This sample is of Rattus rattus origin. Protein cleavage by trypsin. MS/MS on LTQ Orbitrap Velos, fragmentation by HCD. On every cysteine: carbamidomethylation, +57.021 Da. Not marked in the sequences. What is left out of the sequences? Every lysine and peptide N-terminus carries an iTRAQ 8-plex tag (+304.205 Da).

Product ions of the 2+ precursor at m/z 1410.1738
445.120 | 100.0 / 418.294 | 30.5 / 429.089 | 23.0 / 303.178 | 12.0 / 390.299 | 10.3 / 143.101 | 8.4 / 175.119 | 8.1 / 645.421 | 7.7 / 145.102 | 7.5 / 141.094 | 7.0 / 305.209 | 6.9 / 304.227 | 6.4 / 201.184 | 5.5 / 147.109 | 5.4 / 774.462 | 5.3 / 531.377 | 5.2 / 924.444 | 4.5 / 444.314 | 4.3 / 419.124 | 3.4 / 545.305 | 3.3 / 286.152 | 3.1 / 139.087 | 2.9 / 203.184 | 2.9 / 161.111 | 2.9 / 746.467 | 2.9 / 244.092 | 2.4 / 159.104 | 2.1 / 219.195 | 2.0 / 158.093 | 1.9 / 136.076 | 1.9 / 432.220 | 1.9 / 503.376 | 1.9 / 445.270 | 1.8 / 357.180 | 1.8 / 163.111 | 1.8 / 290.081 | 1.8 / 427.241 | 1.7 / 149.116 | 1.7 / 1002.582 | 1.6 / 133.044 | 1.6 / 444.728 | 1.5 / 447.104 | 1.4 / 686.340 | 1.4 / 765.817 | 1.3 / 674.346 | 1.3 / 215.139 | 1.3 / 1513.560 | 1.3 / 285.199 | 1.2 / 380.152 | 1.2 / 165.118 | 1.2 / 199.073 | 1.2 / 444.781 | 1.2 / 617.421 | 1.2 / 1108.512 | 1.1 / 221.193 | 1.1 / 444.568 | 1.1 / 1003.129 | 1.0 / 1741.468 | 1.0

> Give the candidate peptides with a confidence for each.
ILNEIDAGVCEEM(+15.99)TYSEIEQR
Confidence in the match: high
Lower-ranked matches: none

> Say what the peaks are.
C(cam) immonium 133.044
Y immonium 136.076
y1-NH3 158.093
y1 175.119
int(DAG) 244.092
y2-NH3 286.152
y2 303.178
intact tag 305.209
int(LNE) 357.180
int(YSE) 380.152
a1 390.299
b1 418.294
int(CEE) 419.124
y3 432.220
b2 531.377
y4 545.305
b3 645.421
y5 674.346
a4 746.467
b4 774.462
y7 924.444
b6 1002.582
y9-CH4SO 1108.512

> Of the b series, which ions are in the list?
b1, b2, b3, b4 and b6.

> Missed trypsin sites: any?
None were missed.